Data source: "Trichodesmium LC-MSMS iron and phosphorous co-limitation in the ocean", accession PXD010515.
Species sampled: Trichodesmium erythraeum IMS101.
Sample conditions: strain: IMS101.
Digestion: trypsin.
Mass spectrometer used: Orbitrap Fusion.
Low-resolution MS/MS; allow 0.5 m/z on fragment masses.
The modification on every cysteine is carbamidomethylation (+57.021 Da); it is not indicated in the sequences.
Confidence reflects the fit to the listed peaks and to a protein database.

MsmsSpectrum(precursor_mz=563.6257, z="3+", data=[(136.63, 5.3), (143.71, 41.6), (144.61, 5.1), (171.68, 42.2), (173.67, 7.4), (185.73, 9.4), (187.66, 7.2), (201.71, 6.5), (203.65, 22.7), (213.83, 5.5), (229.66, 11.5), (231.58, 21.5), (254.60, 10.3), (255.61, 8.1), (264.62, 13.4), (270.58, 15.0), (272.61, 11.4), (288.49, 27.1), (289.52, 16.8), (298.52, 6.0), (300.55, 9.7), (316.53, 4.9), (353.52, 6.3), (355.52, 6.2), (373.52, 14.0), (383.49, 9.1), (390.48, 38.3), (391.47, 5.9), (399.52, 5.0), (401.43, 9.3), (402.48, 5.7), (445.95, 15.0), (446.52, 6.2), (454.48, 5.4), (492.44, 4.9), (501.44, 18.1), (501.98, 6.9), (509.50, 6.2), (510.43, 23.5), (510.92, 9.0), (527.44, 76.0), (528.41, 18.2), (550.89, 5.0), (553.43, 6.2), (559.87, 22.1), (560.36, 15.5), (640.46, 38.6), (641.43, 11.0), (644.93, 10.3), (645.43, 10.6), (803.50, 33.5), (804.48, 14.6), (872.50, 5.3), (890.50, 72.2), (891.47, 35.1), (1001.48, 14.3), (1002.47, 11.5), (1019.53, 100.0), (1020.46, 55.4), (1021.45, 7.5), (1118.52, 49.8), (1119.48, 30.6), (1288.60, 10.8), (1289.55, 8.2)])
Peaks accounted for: 390.48 is y4; 527.44 is y5 +H; 264.62 is y5²⁺; 640.46 is y6 +I; 803.50 is y7 +Y; 890.50 is y8 +S; 445.95 is y8²⁺; 1019.53 is y9 +E; 510.43 is y9²⁺; 1118.52 is y10 +V; 559.87 is y10²⁺; 1288.60 is y12 +GL; 644.93 is y12²⁺; 401.43 is b4; 229.66 is b5²⁺ +G; 872.50 is y8-H2O; 550.89 is y10-H2O²⁺; 553.43 is b6-H2O; 528.41 is y5 iso1; 641.43 is y6 iso1; 804.48 is y7 iso1; 891.47 is y8 iso1; 1020.46 is y9 iso1; 1119.48 is y10 iso1; 1289.55 is y12 iso1
Likeliest peptide: VATEGLVESYIHTGGR
Estimated confidence: confident, 99%
PTMs: none; Molecular formula: C73H117N21O25; Bond coverage: 9 of 15; Protein match: Elongation factor Ts (tsf, Q116Q3); Taxon: Trichodesmium erythraeum; Measured neutral mass: 1687.855 Da